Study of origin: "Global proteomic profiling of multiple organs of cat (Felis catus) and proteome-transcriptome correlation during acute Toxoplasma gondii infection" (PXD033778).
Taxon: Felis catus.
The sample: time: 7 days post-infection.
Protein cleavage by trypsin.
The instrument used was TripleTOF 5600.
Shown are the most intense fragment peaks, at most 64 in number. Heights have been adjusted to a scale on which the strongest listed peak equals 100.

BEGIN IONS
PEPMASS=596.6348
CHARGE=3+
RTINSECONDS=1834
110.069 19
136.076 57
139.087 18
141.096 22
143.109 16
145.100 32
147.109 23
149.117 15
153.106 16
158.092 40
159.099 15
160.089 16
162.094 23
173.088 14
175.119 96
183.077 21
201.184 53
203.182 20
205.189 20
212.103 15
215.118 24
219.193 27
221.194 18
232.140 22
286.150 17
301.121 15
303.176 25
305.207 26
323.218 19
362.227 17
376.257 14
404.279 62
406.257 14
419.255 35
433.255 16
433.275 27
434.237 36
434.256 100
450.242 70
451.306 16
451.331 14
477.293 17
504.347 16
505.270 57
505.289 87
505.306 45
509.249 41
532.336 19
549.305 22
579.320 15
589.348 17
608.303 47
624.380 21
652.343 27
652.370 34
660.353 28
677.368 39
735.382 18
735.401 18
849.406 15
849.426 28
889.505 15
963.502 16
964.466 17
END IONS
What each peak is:
m/z 158.09: y1-NH3
m/z 175.12: y1
m/z 215.12: y2-NH3
m/z 232.14: y2
m/z 286.15: y3-NH3
m/z 303.18: y3
m/z 406.26: a1
m/z 434.26: b1
m/z 450.24: y4
m/z 477.29: a2
m/z 505.29: b2
m/z 509.25: y10-H2O^2
m/z 549.31: y5
m/z 652.37: b3
m/z 660.35: y6-NH3
m/z 677.37: y6
m/z 735.40: b4-H2O
m/z 849.43: y8
m/z 964.47: y9
Sequence: [+304.2054]-EAFTADGDQVFAGR
Probability: 0.90
Not ruled out: none found
Elemental formula: C71[13C]7H118N21[15N]O26
Explained intensity: 41%
Bonds covered: 11 of 13
Protein: Rad50/SbcC-type AAA domain-containing protein (SMC6, A0ABI7XD60)
Measured neutral mass: 1786.883 Da
Residues whose order the peaks leave open: T4-A5, G7-D8